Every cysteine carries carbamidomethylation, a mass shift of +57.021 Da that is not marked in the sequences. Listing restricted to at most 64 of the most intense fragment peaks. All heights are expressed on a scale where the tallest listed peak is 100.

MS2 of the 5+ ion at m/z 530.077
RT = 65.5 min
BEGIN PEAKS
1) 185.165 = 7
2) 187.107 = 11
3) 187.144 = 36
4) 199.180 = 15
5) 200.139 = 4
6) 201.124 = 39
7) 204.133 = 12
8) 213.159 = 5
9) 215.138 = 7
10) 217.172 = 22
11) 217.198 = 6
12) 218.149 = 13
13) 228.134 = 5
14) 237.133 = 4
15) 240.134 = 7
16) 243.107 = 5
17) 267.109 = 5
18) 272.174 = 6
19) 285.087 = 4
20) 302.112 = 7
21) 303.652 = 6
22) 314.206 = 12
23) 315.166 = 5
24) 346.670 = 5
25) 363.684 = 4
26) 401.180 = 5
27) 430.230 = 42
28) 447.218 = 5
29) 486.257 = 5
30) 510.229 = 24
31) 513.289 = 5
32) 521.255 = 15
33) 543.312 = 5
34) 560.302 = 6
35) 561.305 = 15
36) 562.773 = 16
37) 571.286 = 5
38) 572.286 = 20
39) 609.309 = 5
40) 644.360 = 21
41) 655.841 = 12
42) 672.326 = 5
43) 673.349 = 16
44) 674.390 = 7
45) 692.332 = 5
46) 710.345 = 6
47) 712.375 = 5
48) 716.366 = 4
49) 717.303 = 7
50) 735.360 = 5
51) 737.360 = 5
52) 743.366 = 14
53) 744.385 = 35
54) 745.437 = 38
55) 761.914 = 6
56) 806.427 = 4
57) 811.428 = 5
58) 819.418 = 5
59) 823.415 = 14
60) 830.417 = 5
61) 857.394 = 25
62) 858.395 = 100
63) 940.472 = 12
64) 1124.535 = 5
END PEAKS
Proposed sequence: DKEHVTIWDVINQKEEVEHVAK (confidence 99%)
Mods: none | Share of listed intensity explained: 23% | Bonds covered: 9 of 21 | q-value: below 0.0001 | Source protein: ATP-dependent helicase/deoxyribonuclease subunit B (rexB, Q8DT75) | Neutral mass: 2645.349 Da | Residues the ladder does not order: D1-H4, V5-T6, I7-D9, N12-K14, V17-V20, A21-K22
Peak assignments:
BEGIN PEAKS
1) 185.165 = 7 none
2) 187.107 = 11 none
3) 187.144 = 36 none
4) 199.180 = 15 none
5) 200.139 = 4 y2-H2O
6) 201.124 = 39 y2-NH3
7) 204.133 = 12 none
8) 213.159 = 5 none
9) 215.138 = 7 none
10) 217.172 = 22 none
11) 217.198 = 6 none
12) 218.149 = 13 y2
13) 228.134 = 5 y6+++
14) 237.133 = 4 none
15) 240.134 = 7 none
16) 243.107 = 5 none
17) 267.109 = 5 none
18) 272.174 = 6 none
19) 285.087 = 4 none
20) 302.112 = 7 none
21) 303.652 = 6 none
22) 314.206 = 12 int VTI
23) 315.166 = 5 none
24) 346.670 = 5 b6-H2O++
25) 363.684 = 4 none
26) 401.180 = 5 int WDV
27) 430.230 = 42 none
28) 447.218 = 5 none
29) 486.257 = 5 int KEEV
30) 510.229 = 24 b4
31) 513.289 = 5 none
32) 521.255 = 15 none
33) 543.312 = 5 none
34) 560.302 = 6 none
35) 561.305 = 15 none
36) 562.773 = 16 b9++
37) 571.286 = 5 none
38) 572.286 = 20 none
39) 609.309 = 5 none
40) 644.360 = 21 none
41) 655.841 = 12 y11++
42) 672.326 = 5 none
43) 673.349 = 16 none
44) 674.390 = 7 none
45) 692.332 = 5 b6-H2O
46) 710.345 = 6 b6
47) 712.375 = 5 y12++
48) 716.366 = 4 none
49) 717.303 = 7 none
50) 735.360 = 5 none
51) 737.360 = 5 none
52) 743.366 = 14 none
53) 744.385 = 35 none
54) 745.437 = 38 none
55) 761.914 = 6 y13++
56) 806.427 = 4 none
57) 811.428 = 5 y7
58) 819.418 = 5 none
59) 823.415 = 14 none
60) 830.417 = 5 none
61) 857.394 = 25 none
62) 858.395 = 100 none
63) 940.472 = 12 y8
64) 1124.535 = 5 b9
END PEAKS

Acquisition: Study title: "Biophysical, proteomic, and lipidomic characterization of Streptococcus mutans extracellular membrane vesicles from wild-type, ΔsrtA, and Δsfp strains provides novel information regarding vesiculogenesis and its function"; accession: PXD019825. The sample is from Streptococcus mutans serotype C. Sample conditions: material: cytoplasmic membrane; medium: Terleckyj defined medium; genotype: srtA deletion. Digestion was done with trypsin. Instrument = Q Exactive HF.